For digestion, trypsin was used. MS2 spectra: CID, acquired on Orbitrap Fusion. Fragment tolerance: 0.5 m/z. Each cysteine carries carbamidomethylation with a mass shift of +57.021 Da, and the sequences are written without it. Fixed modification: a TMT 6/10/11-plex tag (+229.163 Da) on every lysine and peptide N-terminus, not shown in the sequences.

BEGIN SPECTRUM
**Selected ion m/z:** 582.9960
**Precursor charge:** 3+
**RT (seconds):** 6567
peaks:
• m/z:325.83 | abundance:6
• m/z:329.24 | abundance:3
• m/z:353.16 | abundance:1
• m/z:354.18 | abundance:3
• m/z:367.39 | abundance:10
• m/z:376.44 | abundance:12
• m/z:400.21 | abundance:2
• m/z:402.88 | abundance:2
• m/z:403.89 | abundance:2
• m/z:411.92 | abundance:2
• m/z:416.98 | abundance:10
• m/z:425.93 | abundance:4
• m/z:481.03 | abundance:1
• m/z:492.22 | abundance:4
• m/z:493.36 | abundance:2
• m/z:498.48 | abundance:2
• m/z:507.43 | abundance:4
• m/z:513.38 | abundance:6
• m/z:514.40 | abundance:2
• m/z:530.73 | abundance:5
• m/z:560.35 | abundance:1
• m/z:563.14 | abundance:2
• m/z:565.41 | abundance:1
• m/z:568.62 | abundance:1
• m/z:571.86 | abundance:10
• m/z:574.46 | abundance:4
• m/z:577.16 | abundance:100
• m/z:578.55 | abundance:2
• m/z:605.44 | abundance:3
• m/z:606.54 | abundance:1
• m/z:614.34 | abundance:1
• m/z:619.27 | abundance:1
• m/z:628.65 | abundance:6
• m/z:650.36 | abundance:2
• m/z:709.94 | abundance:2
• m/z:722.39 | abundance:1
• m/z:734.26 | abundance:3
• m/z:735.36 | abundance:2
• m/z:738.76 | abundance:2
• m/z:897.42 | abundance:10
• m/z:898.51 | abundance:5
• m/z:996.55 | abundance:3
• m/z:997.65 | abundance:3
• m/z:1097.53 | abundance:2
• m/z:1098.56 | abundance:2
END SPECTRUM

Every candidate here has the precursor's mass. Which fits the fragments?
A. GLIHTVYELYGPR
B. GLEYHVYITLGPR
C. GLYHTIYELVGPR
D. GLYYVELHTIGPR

Option: A; peptide: GLIHTVYELYGPR.

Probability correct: 99%
Peak assignments:
577.16	prec-H2O+++
376.44	b5++
416.98	b6-H2O++
367.39	b5-H2O++ or y6++
571.86	b8++
897.42	y7
628.65	b9++
513.38	b3
325.83	b4++
898.51	y7 isotope
425.93	b6++
507.43	b7++
492.22	y4
734.26	y6
605.44	y5
996.55	y8
329.24	y3
1097.53	y9
514.40	b3 isotope
735.36	y6 isotope
606.54	y5 isotope